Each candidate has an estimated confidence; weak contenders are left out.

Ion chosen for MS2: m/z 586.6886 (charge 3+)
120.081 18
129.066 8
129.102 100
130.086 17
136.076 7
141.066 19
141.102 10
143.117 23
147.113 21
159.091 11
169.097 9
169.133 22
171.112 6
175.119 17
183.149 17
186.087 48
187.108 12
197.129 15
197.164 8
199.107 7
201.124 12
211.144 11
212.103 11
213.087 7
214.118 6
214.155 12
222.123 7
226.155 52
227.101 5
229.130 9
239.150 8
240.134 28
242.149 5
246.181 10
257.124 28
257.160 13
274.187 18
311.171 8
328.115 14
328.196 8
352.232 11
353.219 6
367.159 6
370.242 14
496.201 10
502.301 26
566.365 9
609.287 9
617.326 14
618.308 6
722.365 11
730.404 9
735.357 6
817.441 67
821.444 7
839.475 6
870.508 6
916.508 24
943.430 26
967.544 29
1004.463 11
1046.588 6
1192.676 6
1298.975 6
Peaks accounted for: 147.113 [y1 +K], 246.181 [y2 +V], 967.544 [y9], 1192.676 [y11 +PK], 257.160 [b2 +KQ], 370.242 [b3 +I], 566.365 [b5 +PV], 129.102 [y1-H2O], 130.086 [y1-NH3], 239.150 [b2-H2O], 240.134 [b2-NH3], 120.081 [b2-H2O++], 352.232 [b3-H2O], 353.219 [b3-NH3]
Possible sequences:
1. KQIPVPKPGPDEILVK | 90%
Monoisotopic mass: 1757.0451 Da
Precursor mass error: -0.6 ppm
Matched intensity: 29%
Bond coverage: 6 of 15
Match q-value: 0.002
Precursor neutral mass: 1757.044 Da

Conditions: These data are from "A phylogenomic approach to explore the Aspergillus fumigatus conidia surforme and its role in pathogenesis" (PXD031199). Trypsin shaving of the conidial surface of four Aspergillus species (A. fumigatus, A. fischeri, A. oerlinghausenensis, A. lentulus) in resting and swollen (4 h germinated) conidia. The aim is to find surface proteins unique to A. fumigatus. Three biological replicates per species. Sample conditions: material: conidial surface peptides (trypsin shaving); medium: potato dextrose agar. enzyme=trypsin. The measurements were made on Q Exactive HF.